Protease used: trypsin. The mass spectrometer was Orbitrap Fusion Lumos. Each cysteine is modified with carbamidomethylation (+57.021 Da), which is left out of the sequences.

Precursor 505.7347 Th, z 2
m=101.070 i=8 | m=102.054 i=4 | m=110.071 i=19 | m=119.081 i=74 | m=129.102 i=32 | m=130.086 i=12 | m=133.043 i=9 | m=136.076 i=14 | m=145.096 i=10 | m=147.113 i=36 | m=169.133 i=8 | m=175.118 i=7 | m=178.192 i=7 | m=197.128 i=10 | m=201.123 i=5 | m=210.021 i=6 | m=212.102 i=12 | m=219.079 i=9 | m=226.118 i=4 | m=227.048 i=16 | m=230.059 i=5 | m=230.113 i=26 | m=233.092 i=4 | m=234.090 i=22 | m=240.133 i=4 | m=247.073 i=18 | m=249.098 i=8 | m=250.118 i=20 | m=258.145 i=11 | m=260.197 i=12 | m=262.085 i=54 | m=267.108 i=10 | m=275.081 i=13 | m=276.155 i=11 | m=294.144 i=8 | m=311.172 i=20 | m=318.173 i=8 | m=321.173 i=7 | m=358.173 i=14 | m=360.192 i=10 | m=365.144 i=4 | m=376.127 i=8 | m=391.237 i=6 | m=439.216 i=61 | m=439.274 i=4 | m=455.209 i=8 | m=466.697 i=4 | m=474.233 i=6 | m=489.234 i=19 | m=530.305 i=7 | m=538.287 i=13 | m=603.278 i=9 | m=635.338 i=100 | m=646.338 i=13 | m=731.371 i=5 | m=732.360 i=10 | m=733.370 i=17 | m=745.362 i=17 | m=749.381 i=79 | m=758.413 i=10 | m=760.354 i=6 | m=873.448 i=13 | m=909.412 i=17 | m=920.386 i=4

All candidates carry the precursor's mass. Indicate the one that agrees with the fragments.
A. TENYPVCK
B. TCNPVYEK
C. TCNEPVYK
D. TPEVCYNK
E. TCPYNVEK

Candidate B. Matched b and y ions per candidate: 3 for A, 11 for B, 8 for C, 3 for D and 6 for E.

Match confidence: high
Peaks accounted for: 102.054 = immonium E | 129.102 = y1-H2O+ | 130.086 = y1-NH3+ | 133.043 = immonium C(cam) | 136.076 = immonium Y | 147.113 = y1+ | 169.133 = internal-PV-CO | 197.128 = internal-PV | 212.102 = internal-NP | 234.090 = a2+ | 258.145 = y2-H2O+ | 262.085 = b2+ | 275.081 = internal-CN | 276.155 = y2+ | 311.172 = internal-NPV | 318.173 = y5++ | 360.192 = internal-PVY | 376.127 = b3+ | 439.216 = y3+ | 455.209 = y7++ | 474.233 = internal-NPVY | 489.234 = internal-PVYE | 538.287 = y4+ | 635.338 = y5+ | 731.371 = y6-H2O+ | 732.360 = y6-NH3+ | 749.381 = y6+ | 909.412 = y7+